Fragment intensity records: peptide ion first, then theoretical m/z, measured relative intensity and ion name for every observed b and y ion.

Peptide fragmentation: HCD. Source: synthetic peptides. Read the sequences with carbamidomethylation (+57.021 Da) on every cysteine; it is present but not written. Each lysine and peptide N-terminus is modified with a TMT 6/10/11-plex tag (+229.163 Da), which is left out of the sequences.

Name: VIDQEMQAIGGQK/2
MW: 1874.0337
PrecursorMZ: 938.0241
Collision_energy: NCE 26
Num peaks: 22
329.239 44 b(1)
376.276 88 y(1)
442.323 36 b(2)
504.334 26 y(2)
557.350 100 b(3)
561.356 20 y(3)
618.377 81 y(4)
685.408 17 b(4)
731.461 40 y(5)
802.498 29 y(6)
814.451 42 b(5)
930.557 33 y(7)
945.491 24 b(6)
1061.598 27 y(8)
1073.550 30 b(7)
1144.587 44 b(8)
1190.640 20 y(9)
1257.671 41 b(9)
1314.693 13 b(10)
1318.699 56 y(10)
1499.773 26 b(12)
1546.810 33 y(12)

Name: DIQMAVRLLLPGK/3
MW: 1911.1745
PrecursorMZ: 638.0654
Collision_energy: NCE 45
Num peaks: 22
265.679 7 y(3)(2+)
345.197 47 b(1)
376.276 33 y(1)
433.297 22 y(2)
458.281 19 b(2)
513.355 3 y(7)(2+)
522.297 18 b(7)(2+)
530.350 100 y(3)
578.839 4 b(8)(2+)
586.340 51 b(3)
598.408 3 y(9)(2+)
635.381 9 b(9)(2+)
643.434 16 y(4)
691.923 4 b(10)(2+)
717.380 37 b(4)
727.958 2 y(11)(2+)
756.518 6 y(5)
784.500 9 y(12)(2+)
788.417 44 b(5)
869.602 4 y(6)
887.486 15 b(6)
1269.755 2 b(9)

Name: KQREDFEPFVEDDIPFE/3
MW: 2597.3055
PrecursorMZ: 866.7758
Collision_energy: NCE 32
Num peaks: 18
148.060 2 y(1)
295.129 25 y(2)
392.182 56 y(3)
500.819 1 b(4)(2+)
505.266 1 y(4)
558.332 13 b(5)(2+)
587.428 1 b(1)
631.867 1 b(6)(2+)
696.388 16 b(7)(2+)
744.914 3 b(8)(2+)
818.448 14 b(9)(2+)
867.983 8 b(10)(2+)
932.504 5 b(11)(2+)
990.017 8 b(12)(2+)
1047.531 100 b(13)(2+)
1104.073 11 b(14)(2+)
1115.657 2 b(5)
1391.768 2 b(7)